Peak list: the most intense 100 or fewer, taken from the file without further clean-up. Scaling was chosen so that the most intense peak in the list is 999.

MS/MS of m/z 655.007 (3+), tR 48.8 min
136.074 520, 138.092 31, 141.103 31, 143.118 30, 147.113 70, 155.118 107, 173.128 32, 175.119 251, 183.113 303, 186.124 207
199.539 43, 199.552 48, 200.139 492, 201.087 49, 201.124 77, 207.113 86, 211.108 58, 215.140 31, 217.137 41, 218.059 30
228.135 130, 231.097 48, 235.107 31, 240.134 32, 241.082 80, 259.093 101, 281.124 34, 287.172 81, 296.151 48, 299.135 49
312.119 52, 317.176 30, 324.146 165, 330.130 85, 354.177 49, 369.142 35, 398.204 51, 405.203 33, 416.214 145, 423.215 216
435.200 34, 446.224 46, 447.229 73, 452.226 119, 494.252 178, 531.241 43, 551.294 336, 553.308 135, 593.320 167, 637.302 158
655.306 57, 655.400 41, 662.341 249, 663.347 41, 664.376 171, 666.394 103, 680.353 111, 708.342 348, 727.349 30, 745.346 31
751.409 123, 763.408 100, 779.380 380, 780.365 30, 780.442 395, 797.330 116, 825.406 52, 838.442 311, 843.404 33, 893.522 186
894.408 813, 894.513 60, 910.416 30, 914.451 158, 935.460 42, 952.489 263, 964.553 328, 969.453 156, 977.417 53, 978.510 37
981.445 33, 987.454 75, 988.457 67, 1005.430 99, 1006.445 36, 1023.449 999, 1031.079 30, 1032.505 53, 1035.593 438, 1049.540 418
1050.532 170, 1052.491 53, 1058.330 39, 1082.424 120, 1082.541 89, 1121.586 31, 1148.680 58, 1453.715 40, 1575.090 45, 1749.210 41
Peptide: HWVAVSYAPNSSIVYNR
Posterior probability: 0.90
Formula: C90H131N25O25 | Calculated mass: 1961.9748 Da | Share of listed intensity explained: 32% | Bonds covered: 13 of 16 | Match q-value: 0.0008 | Neutral mass: 1961.999 Da | Order not fixed by the main ion series: H1-W2, Y7-A8, Y15-N16
Fragment ions: 175.119 y1 | 452.226 y3 | 551.294 y4 | 664.376 y5 | 751.409 y6 | 838.442 y7 | 952.489 y8 | 1049.540 y9 | 324.146 b2 | 423.215 b3 | 494.252 b4 | 593.320 b5 | 680.353 b6 | 914.451 b8 | 435.200 y3-NH3 | 935.460 y8-NH3 | 1032.505 y9-NH3 | 405.203 b3-H2O | 662.341 b6-H2O | 825.406 b7-H2O | 296.151 a2 | 281.124 int PNS-H2O | 299.135 int PNS | 136.074 Imm-Y | 663.347 b6-H2O iso1

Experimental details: The sample material stems from Schistosoma mansoni. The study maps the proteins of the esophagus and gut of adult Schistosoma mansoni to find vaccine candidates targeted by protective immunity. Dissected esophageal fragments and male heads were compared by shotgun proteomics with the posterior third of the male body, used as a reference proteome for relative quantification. Sample details: material: esophageal fragment; time: adult, 45 days after mouse infection. enzyme=trypsin.